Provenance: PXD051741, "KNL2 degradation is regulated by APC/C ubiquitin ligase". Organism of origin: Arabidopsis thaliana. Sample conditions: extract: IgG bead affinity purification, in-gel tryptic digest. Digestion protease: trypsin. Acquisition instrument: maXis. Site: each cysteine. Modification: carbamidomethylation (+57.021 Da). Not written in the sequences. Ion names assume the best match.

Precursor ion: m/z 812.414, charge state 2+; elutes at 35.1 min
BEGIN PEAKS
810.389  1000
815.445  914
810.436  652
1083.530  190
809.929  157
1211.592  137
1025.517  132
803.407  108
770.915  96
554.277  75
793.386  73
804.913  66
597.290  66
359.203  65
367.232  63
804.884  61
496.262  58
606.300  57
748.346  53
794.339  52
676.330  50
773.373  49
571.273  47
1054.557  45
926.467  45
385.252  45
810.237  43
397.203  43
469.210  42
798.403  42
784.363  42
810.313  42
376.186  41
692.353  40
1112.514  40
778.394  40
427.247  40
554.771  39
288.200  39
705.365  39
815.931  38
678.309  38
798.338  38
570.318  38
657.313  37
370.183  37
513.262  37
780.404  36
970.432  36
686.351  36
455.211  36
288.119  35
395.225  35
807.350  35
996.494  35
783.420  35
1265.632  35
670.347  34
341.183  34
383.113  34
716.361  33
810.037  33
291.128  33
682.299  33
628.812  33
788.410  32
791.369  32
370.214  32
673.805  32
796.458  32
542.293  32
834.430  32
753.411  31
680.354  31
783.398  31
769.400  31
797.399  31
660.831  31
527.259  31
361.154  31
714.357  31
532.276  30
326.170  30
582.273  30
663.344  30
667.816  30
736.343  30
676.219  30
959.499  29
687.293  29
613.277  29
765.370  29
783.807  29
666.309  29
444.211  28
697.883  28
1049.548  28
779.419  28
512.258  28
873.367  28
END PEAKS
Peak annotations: y3 +SPR (359.20), y4 +H (496.26), y10 (1083.53), y11 +Q (1211.59), y11²⁺ (606.30), b12 (1265.63), y7-NH3 (765.37), y11-H2O²⁺ (597.29), b4-H2O (395.23), b14-H2O²⁺ (716.36), p-H2O²⁺ (803.41)
Top hit: ELGIQGPFSAQHSPR (confidence 90%)
PTMs: none
Formula: C71H110N22O22
Explained intensity: 12%
Cleavages seen: 4 of 14
Precursor neutral mass: 1622.813 Da
Order not fixed by the main ion series: E1-I4, G6-Q11, S13-R15